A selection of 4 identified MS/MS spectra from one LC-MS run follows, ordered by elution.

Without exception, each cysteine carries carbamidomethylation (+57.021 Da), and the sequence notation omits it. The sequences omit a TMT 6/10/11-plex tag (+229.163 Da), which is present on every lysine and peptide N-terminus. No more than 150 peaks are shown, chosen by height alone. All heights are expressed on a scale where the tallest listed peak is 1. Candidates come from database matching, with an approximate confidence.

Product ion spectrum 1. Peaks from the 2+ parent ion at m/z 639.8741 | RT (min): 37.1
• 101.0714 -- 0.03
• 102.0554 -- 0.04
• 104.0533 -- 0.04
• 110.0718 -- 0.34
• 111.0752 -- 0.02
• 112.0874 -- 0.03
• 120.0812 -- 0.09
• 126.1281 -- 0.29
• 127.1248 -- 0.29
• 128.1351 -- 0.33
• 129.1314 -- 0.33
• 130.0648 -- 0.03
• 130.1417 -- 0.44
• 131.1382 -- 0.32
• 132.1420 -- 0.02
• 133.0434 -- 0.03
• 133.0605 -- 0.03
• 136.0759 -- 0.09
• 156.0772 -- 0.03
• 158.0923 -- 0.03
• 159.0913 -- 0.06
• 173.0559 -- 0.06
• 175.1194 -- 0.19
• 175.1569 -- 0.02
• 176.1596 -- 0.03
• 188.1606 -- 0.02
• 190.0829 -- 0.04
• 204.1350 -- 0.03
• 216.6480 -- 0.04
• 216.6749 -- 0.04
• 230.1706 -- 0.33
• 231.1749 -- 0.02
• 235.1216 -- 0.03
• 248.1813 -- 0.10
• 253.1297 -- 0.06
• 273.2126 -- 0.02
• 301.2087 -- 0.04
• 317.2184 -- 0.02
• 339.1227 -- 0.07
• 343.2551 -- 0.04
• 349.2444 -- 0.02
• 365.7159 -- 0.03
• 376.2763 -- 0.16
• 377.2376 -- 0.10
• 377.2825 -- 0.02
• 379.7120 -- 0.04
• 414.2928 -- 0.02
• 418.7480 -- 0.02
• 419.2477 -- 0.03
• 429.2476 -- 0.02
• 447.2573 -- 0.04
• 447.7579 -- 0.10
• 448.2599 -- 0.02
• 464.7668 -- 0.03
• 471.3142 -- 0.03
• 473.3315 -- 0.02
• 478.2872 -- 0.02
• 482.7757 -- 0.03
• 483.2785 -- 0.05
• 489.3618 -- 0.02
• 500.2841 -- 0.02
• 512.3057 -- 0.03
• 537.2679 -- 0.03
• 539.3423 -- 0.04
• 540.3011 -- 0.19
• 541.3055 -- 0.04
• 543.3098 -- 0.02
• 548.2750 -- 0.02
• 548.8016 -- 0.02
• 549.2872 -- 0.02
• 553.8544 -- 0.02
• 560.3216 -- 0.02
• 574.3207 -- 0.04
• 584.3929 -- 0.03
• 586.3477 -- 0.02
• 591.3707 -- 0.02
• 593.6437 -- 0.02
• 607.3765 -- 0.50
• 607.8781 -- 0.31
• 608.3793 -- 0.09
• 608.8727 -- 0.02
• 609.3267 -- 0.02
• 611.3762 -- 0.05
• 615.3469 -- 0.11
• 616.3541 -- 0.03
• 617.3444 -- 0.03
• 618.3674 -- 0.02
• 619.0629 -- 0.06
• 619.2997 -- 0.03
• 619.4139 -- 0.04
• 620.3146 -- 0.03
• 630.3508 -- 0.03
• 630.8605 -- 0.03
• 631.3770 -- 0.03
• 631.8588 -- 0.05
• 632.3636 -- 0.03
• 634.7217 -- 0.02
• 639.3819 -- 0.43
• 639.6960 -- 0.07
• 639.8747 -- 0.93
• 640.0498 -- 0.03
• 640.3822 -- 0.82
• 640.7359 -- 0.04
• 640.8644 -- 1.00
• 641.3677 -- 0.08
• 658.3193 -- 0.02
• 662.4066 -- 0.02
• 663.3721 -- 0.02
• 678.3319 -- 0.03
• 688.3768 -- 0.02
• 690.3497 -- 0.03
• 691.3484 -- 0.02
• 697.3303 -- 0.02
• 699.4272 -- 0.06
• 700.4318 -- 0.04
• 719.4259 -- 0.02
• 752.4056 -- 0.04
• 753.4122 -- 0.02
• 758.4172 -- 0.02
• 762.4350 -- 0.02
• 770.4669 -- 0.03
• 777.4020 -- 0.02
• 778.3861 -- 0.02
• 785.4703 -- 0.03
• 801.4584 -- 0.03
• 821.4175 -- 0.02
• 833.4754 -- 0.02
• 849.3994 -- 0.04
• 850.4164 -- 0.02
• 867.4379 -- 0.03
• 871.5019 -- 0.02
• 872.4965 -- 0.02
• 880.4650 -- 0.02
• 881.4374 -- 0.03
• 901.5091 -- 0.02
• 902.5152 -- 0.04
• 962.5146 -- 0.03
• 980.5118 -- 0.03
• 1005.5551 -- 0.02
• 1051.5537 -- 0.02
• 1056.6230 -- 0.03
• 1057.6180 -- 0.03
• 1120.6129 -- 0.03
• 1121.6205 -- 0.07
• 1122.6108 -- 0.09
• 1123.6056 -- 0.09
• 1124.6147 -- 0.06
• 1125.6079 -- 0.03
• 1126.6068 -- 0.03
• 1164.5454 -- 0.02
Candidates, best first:
1) FTIAGAASGVR 0.85
Precursor mass error: +3.3 ppm | Cleavage: one end was not made by the enzyme
Peak assignments:
immonium R-NH3	112.0874
immonium F	120.0812
tag reporter	126.1281
tag reporter	127.1248
tag reporter	128.1351
tag reporter	129.1314
tag reporter	130.1417
tag reporter	131.1382
tag reporter 13C	132.1420
y1-NH3	158.0923
y1	175.1194
cleaved tag	230.1706
cleaved tag 13C	231.1749
a1	349.2444
b1	377.2376
b2	478.2872
y6	560.3216
b3	591.3707
y7	617.3444
parent-H2O^2	630.8605
parent^2	639.8747
parent^2 13C	640.3822
b4	662.4066
y8	688.3768
b5	719.4259
y9	801.4584
y10	902.5152
b9	1005.5551

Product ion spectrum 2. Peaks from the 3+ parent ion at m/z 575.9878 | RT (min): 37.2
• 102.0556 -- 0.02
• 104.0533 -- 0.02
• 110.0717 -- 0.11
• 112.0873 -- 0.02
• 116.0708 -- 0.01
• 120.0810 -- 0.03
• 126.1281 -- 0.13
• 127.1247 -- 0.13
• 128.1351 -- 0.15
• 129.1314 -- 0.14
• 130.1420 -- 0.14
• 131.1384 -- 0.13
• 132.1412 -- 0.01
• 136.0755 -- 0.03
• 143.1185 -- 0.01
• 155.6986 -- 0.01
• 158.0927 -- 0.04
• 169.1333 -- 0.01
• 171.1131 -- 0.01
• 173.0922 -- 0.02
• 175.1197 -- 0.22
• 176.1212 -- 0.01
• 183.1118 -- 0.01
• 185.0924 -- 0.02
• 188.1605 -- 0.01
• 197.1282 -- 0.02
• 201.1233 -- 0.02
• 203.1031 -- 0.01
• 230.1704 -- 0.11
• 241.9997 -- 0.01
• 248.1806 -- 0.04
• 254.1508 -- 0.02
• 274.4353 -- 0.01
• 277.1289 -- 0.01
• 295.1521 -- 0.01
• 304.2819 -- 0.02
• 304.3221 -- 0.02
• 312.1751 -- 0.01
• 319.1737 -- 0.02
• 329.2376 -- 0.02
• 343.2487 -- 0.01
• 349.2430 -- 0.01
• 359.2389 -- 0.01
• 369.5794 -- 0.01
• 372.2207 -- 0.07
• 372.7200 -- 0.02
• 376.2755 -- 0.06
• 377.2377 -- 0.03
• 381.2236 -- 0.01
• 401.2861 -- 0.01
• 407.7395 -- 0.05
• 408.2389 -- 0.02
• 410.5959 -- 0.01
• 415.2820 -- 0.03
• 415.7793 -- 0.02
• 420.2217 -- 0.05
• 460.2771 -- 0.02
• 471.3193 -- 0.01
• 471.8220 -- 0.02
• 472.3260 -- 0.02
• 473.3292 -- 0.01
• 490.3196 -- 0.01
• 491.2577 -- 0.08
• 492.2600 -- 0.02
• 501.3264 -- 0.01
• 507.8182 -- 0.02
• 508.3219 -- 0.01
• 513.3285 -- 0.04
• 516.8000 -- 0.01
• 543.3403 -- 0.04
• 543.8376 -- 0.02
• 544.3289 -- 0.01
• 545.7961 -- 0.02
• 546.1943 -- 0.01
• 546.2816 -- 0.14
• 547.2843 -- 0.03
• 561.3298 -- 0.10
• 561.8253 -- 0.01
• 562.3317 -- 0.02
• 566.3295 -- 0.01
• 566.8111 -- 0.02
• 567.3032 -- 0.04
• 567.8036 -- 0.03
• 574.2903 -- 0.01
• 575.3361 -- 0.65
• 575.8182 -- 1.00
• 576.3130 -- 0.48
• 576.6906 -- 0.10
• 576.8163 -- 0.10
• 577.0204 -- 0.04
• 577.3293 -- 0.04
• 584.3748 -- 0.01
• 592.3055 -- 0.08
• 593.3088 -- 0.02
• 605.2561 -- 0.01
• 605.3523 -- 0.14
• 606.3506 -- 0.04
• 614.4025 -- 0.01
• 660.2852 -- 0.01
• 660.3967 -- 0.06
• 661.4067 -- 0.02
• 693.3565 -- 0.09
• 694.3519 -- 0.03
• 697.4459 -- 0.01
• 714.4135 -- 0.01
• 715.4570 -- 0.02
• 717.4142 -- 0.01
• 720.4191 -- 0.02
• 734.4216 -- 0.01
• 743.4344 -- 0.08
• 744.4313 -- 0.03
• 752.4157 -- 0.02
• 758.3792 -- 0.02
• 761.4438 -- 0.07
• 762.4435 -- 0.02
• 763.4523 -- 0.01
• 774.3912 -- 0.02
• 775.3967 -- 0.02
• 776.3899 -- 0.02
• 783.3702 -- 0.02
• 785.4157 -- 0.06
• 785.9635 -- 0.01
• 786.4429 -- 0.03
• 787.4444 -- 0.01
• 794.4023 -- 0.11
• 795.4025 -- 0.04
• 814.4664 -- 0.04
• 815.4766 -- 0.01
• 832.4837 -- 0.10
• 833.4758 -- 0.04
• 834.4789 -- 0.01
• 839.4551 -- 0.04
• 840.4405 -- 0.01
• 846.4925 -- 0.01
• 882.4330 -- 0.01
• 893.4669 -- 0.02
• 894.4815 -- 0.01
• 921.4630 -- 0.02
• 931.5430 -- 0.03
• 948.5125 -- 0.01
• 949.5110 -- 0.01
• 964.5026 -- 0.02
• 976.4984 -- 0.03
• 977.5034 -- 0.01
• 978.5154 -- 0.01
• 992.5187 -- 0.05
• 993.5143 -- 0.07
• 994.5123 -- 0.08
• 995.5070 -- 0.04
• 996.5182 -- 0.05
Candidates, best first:
1) VMTVTAVTTTATSGR as its M+1 isotope 0.99
Peak assignments:
immonium M	104.0533
immonium R-NH3	112.0873
tag reporter	126.1281
tag reporter	127.1247
tag reporter	128.1351
tag reporter	129.1314
tag reporter	130.1420
tag reporter	131.1384
tag reporter 13C	132.1412
y1-NH3	158.0927
y1	175.1197
y1 13C	176.1212
cleaved tag	230.1704
y3	319.1737
b1	329.2376
y4	420.2217
b2	460.2771
y5	491.2577
y5 13C	492.2600
b3	561.3298
b3 13C	562.3317
y6-H2O	574.2903
y6	592.3055
y6 13C	593.3088
b4	660.3967
y7	693.3565
b5-H2O	743.4344
b5-H2O 13C	744.4313
b5	761.4438
b5 13C	762.4435
b5 13C2	763.4523
y8-H2O	776.3899
y8	794.4023
y8 13C	795.4025
b6-H2O	814.4664
b6-H2O 13C	815.4766
b6	832.4837
y9	893.4669
b7	931.5430
y10	964.5026

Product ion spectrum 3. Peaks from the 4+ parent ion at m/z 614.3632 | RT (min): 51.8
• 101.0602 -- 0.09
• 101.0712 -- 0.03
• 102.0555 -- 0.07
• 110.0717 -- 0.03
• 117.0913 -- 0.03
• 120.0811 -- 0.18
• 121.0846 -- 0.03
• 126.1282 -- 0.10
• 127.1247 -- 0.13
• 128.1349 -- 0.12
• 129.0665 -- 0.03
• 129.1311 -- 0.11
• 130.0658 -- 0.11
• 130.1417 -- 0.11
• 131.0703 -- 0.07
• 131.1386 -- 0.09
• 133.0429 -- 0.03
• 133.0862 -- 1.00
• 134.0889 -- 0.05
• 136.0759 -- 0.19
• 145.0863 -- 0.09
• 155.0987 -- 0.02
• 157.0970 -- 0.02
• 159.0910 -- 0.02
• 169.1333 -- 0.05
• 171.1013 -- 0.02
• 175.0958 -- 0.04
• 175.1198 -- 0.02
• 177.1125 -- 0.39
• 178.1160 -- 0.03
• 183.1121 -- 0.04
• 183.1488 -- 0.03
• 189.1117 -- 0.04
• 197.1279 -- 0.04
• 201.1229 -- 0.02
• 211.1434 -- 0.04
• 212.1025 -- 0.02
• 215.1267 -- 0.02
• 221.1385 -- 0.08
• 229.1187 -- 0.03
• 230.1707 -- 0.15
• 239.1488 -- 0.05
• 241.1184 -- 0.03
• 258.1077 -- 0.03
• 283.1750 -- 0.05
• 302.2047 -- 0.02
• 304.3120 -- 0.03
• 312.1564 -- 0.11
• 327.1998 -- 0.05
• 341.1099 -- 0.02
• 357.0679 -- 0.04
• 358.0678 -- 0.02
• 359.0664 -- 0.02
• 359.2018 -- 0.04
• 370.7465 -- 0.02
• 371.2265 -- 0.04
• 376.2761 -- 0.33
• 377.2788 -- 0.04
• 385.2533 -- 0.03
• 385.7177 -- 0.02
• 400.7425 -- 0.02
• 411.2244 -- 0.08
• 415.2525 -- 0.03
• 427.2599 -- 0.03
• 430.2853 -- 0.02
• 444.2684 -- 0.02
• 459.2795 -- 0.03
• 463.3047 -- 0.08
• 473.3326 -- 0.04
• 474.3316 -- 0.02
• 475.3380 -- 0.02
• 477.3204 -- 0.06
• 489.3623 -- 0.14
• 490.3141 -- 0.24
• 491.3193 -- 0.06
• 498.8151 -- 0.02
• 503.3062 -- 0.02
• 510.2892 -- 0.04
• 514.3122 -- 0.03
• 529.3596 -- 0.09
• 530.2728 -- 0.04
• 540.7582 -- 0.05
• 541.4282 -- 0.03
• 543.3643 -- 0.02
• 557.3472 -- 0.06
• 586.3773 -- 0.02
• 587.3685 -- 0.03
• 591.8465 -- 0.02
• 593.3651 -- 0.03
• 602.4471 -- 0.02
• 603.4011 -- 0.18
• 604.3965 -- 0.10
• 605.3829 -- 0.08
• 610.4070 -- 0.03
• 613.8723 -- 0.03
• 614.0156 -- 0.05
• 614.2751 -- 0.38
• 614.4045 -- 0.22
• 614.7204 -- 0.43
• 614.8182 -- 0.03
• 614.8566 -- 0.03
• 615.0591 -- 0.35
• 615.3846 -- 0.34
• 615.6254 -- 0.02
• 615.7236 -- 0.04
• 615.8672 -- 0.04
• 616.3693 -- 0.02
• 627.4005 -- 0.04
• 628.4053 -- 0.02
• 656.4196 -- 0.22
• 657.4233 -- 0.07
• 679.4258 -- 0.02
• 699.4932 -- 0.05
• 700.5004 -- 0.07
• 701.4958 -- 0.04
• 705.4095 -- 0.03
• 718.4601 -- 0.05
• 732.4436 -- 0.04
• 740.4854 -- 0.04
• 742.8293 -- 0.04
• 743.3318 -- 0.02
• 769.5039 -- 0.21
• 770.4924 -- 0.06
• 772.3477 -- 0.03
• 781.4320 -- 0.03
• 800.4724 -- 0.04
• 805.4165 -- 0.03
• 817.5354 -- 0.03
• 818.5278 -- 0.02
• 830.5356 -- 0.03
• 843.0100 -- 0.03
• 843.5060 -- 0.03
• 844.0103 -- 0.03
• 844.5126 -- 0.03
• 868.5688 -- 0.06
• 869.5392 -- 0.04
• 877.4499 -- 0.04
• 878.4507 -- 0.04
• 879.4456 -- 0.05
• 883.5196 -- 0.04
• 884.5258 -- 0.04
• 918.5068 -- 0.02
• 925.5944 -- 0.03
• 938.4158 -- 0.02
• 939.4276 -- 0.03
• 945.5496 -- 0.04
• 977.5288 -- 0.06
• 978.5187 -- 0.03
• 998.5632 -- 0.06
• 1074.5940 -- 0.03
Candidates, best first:
1) VDLVIVGAEGVVEN[+0.9840]GGIINK 0.90
Precursor mass error: +3.7 ppm
Peak assignments:
immonium E	102.0555
tag reporter	126.1282
tag reporter	127.1247
tag reporter	128.1349
tag reporter	129.1311
tag reporter	130.1417
tag reporter	131.1386
cleaved tag	230.1707
internal-GAE	258.1077
y3^2	302.2047
y1	376.2761
y1 13C	377.2788
b2	444.2684
y2	490.3141
y2 13C	491.3193
a3	529.3596
b3	557.3472
y3-NH3	586.3773
y3	603.4011
b4	656.4196
b4 13C	657.4233
b5	769.5039
y6	830.5356
b6	868.5688
b7	925.5944
y7	945.5496
y8	1074.5940

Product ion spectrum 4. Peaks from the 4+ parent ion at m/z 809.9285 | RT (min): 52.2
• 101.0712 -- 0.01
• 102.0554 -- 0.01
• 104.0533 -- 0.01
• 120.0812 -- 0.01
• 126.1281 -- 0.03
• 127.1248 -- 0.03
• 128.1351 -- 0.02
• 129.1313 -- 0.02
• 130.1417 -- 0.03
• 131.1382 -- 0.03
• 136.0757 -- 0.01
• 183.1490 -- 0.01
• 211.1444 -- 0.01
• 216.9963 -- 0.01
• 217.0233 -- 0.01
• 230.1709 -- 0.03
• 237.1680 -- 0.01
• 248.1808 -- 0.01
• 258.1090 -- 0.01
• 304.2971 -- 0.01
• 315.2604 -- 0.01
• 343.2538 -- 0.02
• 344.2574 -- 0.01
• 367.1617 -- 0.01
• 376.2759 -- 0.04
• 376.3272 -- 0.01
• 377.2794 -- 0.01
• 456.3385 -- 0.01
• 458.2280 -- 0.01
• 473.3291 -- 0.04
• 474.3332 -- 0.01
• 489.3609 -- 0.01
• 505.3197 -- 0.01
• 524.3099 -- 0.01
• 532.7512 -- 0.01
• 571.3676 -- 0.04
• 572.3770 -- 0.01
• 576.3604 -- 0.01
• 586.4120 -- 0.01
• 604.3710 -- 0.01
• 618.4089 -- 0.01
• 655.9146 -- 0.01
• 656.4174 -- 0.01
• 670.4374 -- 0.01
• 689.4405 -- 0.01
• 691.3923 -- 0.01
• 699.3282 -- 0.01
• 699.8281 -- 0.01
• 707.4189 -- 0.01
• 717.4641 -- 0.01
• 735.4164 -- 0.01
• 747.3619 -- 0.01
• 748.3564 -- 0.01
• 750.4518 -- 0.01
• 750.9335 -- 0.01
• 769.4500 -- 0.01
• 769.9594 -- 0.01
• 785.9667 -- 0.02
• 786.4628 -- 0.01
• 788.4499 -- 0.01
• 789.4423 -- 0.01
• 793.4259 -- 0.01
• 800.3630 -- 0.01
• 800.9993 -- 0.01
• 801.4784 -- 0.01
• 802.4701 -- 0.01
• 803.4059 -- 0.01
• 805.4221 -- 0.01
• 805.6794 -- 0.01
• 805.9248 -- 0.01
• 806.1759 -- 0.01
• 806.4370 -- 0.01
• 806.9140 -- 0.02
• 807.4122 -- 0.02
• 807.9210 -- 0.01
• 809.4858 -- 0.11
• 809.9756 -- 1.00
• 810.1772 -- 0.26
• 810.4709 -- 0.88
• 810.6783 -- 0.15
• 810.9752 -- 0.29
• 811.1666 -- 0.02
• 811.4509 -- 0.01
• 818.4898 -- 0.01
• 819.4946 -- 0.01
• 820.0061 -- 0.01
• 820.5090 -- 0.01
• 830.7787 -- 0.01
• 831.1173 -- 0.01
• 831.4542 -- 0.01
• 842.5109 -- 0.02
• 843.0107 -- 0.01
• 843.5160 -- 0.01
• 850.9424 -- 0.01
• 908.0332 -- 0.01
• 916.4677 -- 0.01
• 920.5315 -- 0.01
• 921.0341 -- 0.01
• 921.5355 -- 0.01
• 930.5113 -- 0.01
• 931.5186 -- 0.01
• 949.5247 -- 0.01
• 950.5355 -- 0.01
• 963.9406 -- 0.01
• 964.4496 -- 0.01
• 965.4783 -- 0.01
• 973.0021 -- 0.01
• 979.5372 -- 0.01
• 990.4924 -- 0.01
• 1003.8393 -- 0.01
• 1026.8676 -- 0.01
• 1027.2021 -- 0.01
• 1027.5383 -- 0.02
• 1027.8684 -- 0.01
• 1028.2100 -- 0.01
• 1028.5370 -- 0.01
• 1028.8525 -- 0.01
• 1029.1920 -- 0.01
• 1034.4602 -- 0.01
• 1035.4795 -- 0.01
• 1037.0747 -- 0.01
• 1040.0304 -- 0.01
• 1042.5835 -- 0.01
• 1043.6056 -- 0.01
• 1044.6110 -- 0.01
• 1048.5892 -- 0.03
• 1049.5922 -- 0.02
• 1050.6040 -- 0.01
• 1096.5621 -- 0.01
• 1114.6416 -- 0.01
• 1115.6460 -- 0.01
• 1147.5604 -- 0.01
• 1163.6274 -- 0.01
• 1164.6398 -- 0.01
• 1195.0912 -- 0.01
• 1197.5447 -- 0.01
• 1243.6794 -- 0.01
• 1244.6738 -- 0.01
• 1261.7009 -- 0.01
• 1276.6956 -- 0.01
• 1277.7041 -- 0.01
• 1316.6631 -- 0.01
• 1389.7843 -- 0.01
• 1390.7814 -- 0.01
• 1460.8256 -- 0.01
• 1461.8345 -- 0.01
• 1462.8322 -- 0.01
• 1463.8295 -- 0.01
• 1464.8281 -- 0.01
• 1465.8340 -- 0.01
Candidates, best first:
1) ICEDSAEILDSDVLDRPLNIMIPK, carrying a sodium ion in place of a proton (+21.982 Da) at an undetermined site 0.90
Peak assignments:
immonium E	102.0554
immonium M	104.0533
tag reporter	126.1281
tag reporter	127.1248
tag reporter	128.1351
tag reporter	129.1313
tag reporter	130.1417
tag reporter	131.1382
cleaved tag	230.1709
y2^2	237.1680
a1	315.2604
b1	343.2538
b1 13C	344.2574
y1	376.2759
y1 13C	377.2794
y2	473.3291
y2 13C	474.3332
y3	586.4120
y9^2	655.9146
y9^2 13C	656.4174
y4	717.4641
b4	747.3619
y11^2	769.9594
parent-H2O^4	805.4221
parent-NH3^4	805.6794
parent-NH3^4 13C	805.9248
parent-NH3^4 13C2	806.1759
y12^2	819.4946
y20^3	830.7787
y20^3 13C	831.1173
y20^3 13C2	831.4542
y14^2	920.5315
y14^2 13C	921.0341
y14^2 13C2	921.5355
y23^3	965.4783
b7	1034.4602
y16-NH3^2	1037.0747
b8	1147.5604
b19-H2O^2	1195.0912

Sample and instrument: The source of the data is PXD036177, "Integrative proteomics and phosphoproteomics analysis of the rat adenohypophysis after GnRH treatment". The biological source of the sample is Rattus norvegicus. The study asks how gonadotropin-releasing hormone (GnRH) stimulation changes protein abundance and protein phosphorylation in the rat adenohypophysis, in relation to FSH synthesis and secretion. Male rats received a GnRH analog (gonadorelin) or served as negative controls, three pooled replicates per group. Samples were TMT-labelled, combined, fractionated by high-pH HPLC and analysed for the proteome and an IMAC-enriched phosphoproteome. The sample: material: adenohypophysis; multiplexed conditions: negative control and GnRH (gonadorelin) treated. Digest: trypsin. Spectra were recorded on Q Exactive HF using HCD fragmentation.